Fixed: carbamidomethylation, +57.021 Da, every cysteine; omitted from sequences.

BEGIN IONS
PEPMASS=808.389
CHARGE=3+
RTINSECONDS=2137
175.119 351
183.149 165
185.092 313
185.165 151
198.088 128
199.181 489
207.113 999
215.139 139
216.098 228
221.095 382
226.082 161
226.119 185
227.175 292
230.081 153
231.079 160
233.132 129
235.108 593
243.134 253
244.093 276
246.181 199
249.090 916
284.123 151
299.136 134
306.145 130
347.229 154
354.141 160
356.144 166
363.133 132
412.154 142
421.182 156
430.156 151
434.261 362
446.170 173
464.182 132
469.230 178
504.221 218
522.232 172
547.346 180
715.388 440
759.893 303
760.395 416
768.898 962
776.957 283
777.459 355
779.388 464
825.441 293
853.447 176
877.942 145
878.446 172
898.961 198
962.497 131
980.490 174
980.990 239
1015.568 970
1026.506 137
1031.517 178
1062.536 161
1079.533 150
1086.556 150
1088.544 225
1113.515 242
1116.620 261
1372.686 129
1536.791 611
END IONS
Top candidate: M[Oxidation]TNTYM[Oxidation]LPGEHTPEEIISTVK
P(correct): 0.99
Next best: nothing close
Elemental formula: C104H167N25O37S2
Calculated monoisotopic mass: 2422.1396 Da
Explained intensity: 58%
Bond coverage: 12 of 20
Source protein: Protein TldD (tldD, B6EM94)
Residues: 363-383
Protein's organism: Aliivibrio salmonicida
Precursor neutral mass: 2422.145 Da
Fragment assignments: b2-CH4SO (185.092), int. TN-H2O (198.088), int. II-CO (199.181), int. EI-CO (215.139), int. TN (216.098), a2 (221.095), int. II (227.175), b2-H2O (231.079), int. EI (243.134), y2 (246.181), b2 (249.090), int. PGE (284.123), b3-CH4SO (299.136), y3 (347.229), int. PEE (356.144), b3 (363.133), int. TYM[Oxidation] (412.154), int. PGEH (421.182), y4 (434.261), b4-H2O (446.170), b4 (464.182), int. PEEI (469.230), int. PGEHT (522.232), y5 (547.346), y14-H2O++ (759.893), y14-H2O++ 13C (760.395), y14++ (768.898), y15++ (825.441), y16++ (898.961), y17++ (980.490), y17++ 13C (980.990), y9 (1015.568), y10 (1116.620), y14 (1536.791)

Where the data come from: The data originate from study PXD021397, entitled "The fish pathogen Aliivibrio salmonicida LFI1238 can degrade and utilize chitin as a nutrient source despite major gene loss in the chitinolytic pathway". Derived from Aliivibrio salmonicida LFI1238. Experimental condition: strain: LFI1238; medium: minimal medium with 1% beta-chitin as sole carbon source; time: mid-exponential phase. Protein cleavage by trypsin. The instrument was Q Exactive, and the fragmentation method was HCD.